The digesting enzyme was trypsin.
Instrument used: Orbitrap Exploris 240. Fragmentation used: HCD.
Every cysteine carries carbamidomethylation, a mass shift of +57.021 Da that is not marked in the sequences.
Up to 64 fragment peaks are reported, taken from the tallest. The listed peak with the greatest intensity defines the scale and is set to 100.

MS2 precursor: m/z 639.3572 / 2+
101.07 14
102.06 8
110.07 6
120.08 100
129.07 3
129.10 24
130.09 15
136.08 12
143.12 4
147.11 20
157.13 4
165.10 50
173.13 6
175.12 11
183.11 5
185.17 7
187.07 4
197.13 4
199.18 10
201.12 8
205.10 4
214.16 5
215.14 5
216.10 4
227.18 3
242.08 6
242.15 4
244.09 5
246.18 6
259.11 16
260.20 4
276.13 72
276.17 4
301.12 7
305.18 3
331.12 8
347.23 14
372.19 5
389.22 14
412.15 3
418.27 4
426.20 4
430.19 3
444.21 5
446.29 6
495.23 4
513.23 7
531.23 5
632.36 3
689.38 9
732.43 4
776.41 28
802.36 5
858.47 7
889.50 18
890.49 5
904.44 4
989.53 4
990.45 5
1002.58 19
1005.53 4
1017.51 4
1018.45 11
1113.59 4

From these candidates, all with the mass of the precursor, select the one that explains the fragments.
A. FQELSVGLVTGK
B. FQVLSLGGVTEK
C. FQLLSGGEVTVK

Option C.

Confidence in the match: 99%
Fragment assignments: 120.08 [Imm-F], 276.13 [b2], 776.41 [y8], 129.10 [y1-18], 147.11 [y1], 1002.58 [y10], 889.50 [y9], 259.11 [b2-17], 130.09 [y1-17], 101.07 [Imm-Q], 389.22 [b3], 347.23 [y3], 199.18 [LL-28 internal], 689.38 [y7], 331.12 [SGGE internal], 201.12 [LS internal], 102.06 [Imm-E], 173.13 [LS-28 internal], 446.29 [y4], 246.18 [y2], 183.11 [LS-18 internal], 244.09 [GGE internal], 214.16 [QL-28 internal], 372.19 [b3-17], 1113.59 [b11-18], 242.15 [QL internal], 187.07 [GE internal], 227.18 [LL internal], 632.36 [y6]